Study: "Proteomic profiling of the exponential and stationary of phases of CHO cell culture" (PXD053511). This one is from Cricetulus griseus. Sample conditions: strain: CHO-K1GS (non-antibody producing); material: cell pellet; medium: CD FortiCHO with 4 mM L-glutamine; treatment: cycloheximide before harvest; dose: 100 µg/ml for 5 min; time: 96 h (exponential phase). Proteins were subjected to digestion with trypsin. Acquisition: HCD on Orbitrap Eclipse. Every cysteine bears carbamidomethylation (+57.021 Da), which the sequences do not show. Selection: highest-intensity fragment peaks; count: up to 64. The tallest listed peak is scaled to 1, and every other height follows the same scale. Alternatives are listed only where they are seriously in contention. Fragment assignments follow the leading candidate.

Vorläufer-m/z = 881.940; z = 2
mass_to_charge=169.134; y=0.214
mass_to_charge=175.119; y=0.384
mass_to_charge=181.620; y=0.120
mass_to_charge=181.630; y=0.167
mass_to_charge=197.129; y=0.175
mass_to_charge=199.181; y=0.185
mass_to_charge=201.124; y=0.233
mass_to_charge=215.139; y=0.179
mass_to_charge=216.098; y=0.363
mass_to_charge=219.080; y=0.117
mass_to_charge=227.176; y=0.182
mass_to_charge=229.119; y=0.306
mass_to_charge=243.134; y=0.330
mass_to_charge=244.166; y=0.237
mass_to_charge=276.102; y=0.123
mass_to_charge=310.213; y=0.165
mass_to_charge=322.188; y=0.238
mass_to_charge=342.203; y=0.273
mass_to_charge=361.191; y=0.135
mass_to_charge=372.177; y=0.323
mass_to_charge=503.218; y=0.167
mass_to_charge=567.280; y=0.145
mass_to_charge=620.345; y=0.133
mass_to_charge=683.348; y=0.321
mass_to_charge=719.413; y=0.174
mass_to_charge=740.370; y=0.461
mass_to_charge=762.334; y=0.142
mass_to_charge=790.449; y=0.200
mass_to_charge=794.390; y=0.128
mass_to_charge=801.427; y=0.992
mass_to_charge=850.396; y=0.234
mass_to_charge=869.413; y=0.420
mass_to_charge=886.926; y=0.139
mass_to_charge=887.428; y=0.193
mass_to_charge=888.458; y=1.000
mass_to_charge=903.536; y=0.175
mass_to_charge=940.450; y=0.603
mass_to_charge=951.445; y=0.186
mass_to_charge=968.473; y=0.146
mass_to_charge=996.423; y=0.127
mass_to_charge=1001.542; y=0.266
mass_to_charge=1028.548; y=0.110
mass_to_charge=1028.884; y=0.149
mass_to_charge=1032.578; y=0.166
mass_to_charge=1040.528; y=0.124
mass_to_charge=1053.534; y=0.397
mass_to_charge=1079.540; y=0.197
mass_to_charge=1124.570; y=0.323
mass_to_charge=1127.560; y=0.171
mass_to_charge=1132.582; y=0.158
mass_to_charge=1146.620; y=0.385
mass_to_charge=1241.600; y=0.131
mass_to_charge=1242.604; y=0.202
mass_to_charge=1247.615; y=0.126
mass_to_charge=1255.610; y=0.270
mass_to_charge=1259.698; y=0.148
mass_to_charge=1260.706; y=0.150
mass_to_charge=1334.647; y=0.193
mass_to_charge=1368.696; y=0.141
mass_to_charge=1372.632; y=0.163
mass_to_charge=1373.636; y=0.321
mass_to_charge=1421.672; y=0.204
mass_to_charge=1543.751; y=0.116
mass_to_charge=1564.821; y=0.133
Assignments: y1 +R = 175.119, y2 +F = 322.188, y7 = 801.427, y8 +S = 888.458, y9 +I = 1001.542, y10 +M = 1132.582, y11 +D = 1247.615, y12 +S = 1334.647, y13 +S = 1421.672, b2 +DL = 229.119, b3 +L = 342.203, b7 = 762.334, a2 = 201.124
Best candidate: DLLSSDMISPPLGDFR
ID confidence: 99%
Elemental formula: C77H123N19O26S
Share of listed intensity explained: 30%
Cleavages seen: 10 of 15
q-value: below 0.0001
Measured neutral mass: 1761.865 Da
Probably co-isolated: LEEMINELAVAMTAVK (2+), giving b2 = 243.134, b3 = 372.177, b4 = 503.218, y6 = 620.345, y7 = 719.413, y8 = 790.449, y9 = 903.536, y10 = 1032.578, y11 = 1146.620, y12 = 1259.698